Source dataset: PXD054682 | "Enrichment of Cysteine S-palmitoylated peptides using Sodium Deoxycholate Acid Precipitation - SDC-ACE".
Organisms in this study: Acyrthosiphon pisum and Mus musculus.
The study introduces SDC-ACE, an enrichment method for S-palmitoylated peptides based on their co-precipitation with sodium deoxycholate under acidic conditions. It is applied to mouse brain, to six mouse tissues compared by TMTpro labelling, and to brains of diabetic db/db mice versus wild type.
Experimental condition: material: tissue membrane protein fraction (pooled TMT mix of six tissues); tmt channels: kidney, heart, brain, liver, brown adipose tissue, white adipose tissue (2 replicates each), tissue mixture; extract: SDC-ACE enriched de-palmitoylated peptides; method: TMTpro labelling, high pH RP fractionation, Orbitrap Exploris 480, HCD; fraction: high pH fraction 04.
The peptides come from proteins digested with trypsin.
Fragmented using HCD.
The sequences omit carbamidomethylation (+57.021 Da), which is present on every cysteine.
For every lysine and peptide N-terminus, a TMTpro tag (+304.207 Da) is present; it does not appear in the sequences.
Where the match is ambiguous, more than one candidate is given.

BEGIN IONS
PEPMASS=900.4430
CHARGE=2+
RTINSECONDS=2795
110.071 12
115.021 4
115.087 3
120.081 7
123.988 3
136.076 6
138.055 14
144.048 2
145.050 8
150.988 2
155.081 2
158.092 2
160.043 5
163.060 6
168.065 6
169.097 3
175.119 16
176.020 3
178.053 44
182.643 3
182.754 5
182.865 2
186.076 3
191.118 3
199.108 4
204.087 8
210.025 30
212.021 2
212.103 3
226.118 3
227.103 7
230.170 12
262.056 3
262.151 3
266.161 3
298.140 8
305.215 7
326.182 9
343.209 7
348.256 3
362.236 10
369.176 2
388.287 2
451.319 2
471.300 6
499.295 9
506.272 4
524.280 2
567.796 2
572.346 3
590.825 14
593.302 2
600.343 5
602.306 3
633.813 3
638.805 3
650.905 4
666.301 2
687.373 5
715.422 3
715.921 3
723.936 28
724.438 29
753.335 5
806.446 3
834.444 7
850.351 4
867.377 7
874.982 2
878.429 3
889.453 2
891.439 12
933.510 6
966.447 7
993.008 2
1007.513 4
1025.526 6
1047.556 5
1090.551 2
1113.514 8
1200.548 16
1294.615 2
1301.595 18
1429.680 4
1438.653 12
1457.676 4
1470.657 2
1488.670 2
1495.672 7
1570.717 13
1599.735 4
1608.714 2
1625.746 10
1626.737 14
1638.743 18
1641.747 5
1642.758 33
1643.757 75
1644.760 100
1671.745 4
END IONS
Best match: GHTSFVNSCYPAR
Posterior probability: 0.99
Formula: C72[13C]7H119N21[15N]2O23S | Explained intensity: 28% | Bond coverage: 11 of 12 | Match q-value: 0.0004 | Residues whose order the peaks leave open: P11-A12
Ions assigned: [(110.071, "imm(H)"), (120.081, "imm(F)"), (136.076, "imm(Y)"), (158.092, "y1-NH3"), (175.119, "y1"), (305.215, "cleaved tag"), (326.182, "y3-NH3"), (343.209, "y3"), (362.236, "b1"), (471.300, "a2"), (499.295, "b2"), (506.272, "y4"), (524.280, "b7++"), (567.796, "b8++"), (572.346, "a3"), (600.343, "b3"), (638.805, "b9-H2O++"), (666.301, "y5"), (687.373, "b4"), (753.335, "y6"), (806.446, "a5"), (834.444, "b5"), (850.351, "y7-NH3"), (867.377, "y7"), (891.439, "prec-H2O++"), (933.510, "b6"), (966.447, "y8"), (1047.556, "b7"), (1113.514, "y9"), (1200.548, "y10"), (1294.615, "b9"), (1301.595, "y11"), (1429.680, "a10"), (1438.653, "y12"), (1457.676, "b10")]